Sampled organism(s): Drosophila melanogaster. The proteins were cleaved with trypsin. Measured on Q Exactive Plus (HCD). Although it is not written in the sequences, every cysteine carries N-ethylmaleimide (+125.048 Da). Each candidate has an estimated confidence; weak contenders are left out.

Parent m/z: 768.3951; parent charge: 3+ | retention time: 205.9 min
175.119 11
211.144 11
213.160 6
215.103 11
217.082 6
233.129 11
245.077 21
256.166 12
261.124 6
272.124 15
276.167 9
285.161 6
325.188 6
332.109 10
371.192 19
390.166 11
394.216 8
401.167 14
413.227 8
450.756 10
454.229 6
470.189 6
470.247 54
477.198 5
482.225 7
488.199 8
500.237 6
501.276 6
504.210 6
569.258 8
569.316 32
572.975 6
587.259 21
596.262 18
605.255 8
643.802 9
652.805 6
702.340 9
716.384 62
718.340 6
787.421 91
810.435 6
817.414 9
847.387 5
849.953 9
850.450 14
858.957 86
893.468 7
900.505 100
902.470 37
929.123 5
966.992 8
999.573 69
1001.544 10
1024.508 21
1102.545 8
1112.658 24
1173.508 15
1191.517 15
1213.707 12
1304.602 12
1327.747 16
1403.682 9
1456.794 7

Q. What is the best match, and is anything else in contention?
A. VGVDESPYENTLVLAFVGHTR (99%)

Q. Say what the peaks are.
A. 900.505 -> y8, 787.421 -> y7, 858.957 -> y15++, 999.573 -> y9, 716.384 -> y6, 470.247 -> y4, 902.470 -> y16++, 569.316 -> y5, 1112.658 -> y10, 1024.508 -> y18++, 245.077 -> internal DE, 371.192 -> b4, 1327.747 -> y12, 272.124 -> internal GVD, 1173.508 -> b11-H2O, 1191.517 -> b11, 401.167 -> internal GVDE, 850.450 -> y15-NH3++, 1213.707 -> y11, 256.166 -> b3, 1304.602 -> b12, 233.129 -> internal PY-CO, 175.119 -> y1, 215.103 -> internal VD, 390.166 -> internal PYE, 450.756 -> y8++, 332.109 -> internal DES, 849.953 -> y15-H2O++, 1403.682 -> b13, 276.167 -> y2, 1102.545 -> y20++, 605.255 -> internal PYENT, 394.216 -> y7++, 413.227 -> y3, 966.992 -> y17++, 569.258 -> b6-H2O, 1456.794 -> y13, 893.468 -> y16-H2O++, 482.225 -> b5-H2O, 500.237 -> b5, 213.160 -> internal LV, 504.210 -> internal PYEN, 718.340 -> internal PYENTL, 285.161 -> y5++, 810.435 -> y14++, 261.124 -> internal PY, 217.082 -> internal ES, 847.387 -> b8, 477.198 -> internal ESPY

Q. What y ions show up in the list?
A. y1, y2, y3, y4, y5, y6, y7, y8, y9, y10, y11, y12, y13, y14, y15, y16, y17, y18 and y20.

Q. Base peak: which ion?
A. Identity of m/z 900.505: y8 - the last 8 residues (LAFVGHTR), charge 1+.